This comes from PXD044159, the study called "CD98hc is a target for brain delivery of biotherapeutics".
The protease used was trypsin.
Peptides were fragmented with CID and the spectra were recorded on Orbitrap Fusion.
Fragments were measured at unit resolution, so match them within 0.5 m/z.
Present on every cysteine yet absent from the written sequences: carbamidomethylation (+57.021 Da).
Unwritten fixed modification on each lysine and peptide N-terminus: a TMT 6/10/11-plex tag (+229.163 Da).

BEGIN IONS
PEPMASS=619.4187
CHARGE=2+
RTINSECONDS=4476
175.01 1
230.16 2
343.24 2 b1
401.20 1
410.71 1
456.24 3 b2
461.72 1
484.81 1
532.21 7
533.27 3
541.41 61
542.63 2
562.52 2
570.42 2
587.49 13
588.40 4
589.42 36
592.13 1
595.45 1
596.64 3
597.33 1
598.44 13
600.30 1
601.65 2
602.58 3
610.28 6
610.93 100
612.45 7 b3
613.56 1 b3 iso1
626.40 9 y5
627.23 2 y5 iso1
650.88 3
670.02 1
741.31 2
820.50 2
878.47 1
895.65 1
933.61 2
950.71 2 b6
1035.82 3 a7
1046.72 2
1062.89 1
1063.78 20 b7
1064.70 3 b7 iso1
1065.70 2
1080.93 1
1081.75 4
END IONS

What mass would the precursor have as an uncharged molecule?
Neutral mass = 2 × (m/z − 1.00728) = 1236.823 Da.

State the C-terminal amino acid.
It is arginine (R).

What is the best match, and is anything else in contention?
{"LLRPQILR": "99%"}

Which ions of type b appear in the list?
b1, b2, b3, b6 and b7.